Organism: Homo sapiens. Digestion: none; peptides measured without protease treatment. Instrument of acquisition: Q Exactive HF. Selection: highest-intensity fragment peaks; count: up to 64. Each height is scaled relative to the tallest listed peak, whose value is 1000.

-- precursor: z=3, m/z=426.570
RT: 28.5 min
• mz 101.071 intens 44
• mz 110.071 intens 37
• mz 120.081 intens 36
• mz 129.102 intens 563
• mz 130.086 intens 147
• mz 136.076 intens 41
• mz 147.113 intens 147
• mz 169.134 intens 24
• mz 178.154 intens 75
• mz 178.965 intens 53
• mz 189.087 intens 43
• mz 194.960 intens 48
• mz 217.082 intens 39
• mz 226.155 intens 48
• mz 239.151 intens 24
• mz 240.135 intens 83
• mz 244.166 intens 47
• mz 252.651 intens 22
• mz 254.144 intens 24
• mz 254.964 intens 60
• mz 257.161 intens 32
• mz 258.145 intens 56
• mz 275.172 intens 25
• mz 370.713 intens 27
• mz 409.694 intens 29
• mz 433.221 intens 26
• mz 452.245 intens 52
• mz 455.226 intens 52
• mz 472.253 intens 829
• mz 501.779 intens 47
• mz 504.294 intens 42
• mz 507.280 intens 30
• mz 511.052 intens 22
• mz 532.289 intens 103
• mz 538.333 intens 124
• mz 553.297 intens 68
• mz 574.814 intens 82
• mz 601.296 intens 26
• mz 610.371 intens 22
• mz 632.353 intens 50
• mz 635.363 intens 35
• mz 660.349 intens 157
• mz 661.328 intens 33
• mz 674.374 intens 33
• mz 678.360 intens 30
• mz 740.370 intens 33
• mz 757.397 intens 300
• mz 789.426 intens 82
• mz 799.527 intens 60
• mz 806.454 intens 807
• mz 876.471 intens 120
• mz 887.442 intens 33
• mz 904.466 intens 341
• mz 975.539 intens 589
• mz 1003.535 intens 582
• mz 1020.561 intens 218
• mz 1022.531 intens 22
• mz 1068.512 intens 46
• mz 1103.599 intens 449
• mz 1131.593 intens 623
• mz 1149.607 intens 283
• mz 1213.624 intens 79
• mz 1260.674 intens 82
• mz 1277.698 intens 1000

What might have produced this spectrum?
- RVTDERFVQK (prob. 0.99)

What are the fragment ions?
immonium Q (101.071), b2-NH3++ (120.081), y1-H2O+ (129.102), y1-NH3+ (130.086), y1+ (147.113), internal TD-CO (189.087), internal TD (217.082), b2-NH3+ (239.151), y2-H2O+ (257.161), y2-NH3+ (258.145), y2+ (275.172), internal ERF (433.221), b4-NH3+ (455.226), b4+ (472.253), internal ERFV (532.289), b5+ (601.296), b6-NH3+ (740.370), b6+ (757.397), y6-NH3+ (789.426), y6+ (806.454), a7+ (876.471), b7-NH3+ (887.442), b7+ (904.466), a8+ (975.539), b8+ (1003.535), y8+ (1022.531), a9+ (1103.599), b9+ (1131.593), p+ (1277.698)

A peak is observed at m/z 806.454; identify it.
The signal at m/z 806.454 corresponds to y6+, namely the last 6 residues (ERFVQK), charge 1+.

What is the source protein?
Protein phosphatase 1E (PPM1E, Q8WY54), residues 311 to 320.